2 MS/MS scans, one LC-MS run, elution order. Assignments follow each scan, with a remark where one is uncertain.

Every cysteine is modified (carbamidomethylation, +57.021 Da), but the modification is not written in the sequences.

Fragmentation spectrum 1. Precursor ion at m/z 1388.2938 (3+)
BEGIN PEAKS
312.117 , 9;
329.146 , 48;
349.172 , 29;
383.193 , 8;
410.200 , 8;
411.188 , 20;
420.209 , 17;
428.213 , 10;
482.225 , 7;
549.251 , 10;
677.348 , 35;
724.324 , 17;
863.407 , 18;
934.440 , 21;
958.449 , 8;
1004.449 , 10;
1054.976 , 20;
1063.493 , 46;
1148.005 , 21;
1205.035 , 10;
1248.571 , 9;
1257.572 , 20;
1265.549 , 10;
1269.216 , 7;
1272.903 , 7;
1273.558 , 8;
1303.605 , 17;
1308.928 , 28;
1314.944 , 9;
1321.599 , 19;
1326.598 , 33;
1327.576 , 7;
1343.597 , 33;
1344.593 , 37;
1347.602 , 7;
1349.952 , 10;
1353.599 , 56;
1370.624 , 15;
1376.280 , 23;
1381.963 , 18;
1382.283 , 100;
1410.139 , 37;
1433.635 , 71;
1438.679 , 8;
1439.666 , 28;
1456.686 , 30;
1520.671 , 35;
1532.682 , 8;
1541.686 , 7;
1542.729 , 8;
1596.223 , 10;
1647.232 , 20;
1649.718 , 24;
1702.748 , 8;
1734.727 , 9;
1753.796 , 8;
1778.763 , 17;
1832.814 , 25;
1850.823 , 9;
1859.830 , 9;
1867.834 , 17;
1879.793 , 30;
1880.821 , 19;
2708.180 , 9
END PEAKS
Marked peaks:
- y3 +KSD, 349.172
- y4 +A, 420.209
- y5 +E, 549.251
- y6 +K, 677.348
- y8 +GE, 863.407
- y9 +A, 934.440
- y10 +E, 1063.493
- y12 +SD, 1265.549
- y14 +PA, 1433.635
- y15 +S, 1520.671
- y16 +E, 1649.718
- y17 +E, 1778.763
- y18 +T, 1879.793
- y19^2 +K, 1004.449
- y20^2 +T, 1054.976
- y22^2 +GE, 1148.005
- y23^2 +N, 1205.035
- y26^2 +PAE, 1353.599
- y27^2 +L, 1410.139
- y30^2 +KED, 1596.223
- b3 +QAE, 329.146
- b4 +V, 428.213
- b12, 1343.597
- b13 +L, 1456.686
- b16 +PAE, 1753.796
- b17 +N, 1867.834
- b24^2, 1321.599
- y26-H2O^2, 1344.593
- y32-NH3^2, 1702.748
- b3-NH3, 312.117
- b4-H2O, 410.200
- b4-NH3, 411.188
- b5-NH3, 482.225
- b7-NH3, 724.324
- b12-NH3, 1326.598
- b13-H2O, 1438.679
- b13-NH3, 1439.666
- b17-NH3, 1850.823
- b23-NH3^2, 1248.571
- b29-NH3^2, 1541.686
- b33-NH3^2, 1734.727
- prec-H2O^3, 1381.963
- prec-NH3^3, 1382.283
ID: QAEVANQETKEDLPAENGETKTEESPASDEAGEKEAKSD selected as M+1
Certainty: highly likely
Chemical formula: C168H269N47O76
Monoisotopic mass: 4160.8629 Da
Protein: Non-histone chromosomal protein HMG-14 (HMGN1, P05114)

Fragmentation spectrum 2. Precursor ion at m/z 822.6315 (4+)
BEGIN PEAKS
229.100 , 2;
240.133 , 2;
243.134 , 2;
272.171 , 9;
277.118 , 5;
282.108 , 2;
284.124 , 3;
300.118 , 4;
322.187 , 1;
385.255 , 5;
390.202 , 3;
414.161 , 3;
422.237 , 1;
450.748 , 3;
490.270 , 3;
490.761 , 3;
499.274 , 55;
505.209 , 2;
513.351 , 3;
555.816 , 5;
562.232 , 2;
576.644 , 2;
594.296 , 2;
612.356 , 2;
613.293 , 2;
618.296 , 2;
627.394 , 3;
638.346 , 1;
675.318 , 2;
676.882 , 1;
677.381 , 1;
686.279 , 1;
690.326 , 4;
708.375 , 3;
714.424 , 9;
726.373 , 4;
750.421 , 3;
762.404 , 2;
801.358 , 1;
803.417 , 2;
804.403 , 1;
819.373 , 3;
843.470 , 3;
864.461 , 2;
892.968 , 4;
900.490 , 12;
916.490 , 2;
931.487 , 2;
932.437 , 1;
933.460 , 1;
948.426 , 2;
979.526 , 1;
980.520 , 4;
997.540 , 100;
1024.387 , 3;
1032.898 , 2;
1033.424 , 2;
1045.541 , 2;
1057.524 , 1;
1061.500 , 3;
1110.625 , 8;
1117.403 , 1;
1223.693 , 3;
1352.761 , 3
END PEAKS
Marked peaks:
- y2 +PR, 272.171
- y3 +I, 385.255
- y4 +K, 513.351
- y5 +N, 627.394
- y6 +S, 714.424
- y7 +E, 843.470
- y7^2, 422.237
- y8 +G, 900.490
- y8^2, 450.748
- y9 +P, 997.540
- y9^2, 499.274
- y10 +L, 1110.625
- y10^2, 555.816
- y11 +L, 1223.693
- y11^2, 612.356
- y12 +E, 1352.761
- y12^2, 676.882
- y13^2 +F, 750.421
- y15^2 +PM, 864.461
- y15^3, 576.644
- y16^2 +G, 892.968
- y17^3 +K, 638.346
- y9-H2O, 979.526
- y9-NH3, 980.520
- y9-H2O^2, 490.270
- y9-NH3^2, 490.761
- int. PM, 229.100
- int. LE, 243.134
- int. FE, 277.118
- int. PDS-H2O, 282.108
- int. PGE, 284.124
- int. PDS, 300.118
- int. FEL, 390.202
- int. PDSN, 414.161
- int. PMFE, 505.209
- int. PGESNK, 613.293
- int. PMFEL, 618.296
- y12^2+i, 677.381
ID: [+43.0058]-NPDSNSAN[+0.9840]CLEEKGPMFELLPGESNKIPR
Certainty: less likely
Lower-ranked matches: [+43.0058]-NPDSN[+0.9840]SANCLEEKGPMFELLPGESNKIPR [less likely]; [+43.0058]-N[+0.9840]PDSNSANCLEEKGPMFELLPGESNKIPR [less likely]; [+43.0058]-NPDSNSANCLEEKGPMFELLPGESNKIPR selected as M+1 [less likely]
Protein: Serglycin (SRGN, P10124)

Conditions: Taxon: Homo sapiens. Leukocyte subsets isolated from blood by positive magnetic enrichment of CD14, CD4, CD8, CD19 and CD56; quantitative proteome analysis by LC-MS/MS on a Q Exactive. Fragmentation method: HCD.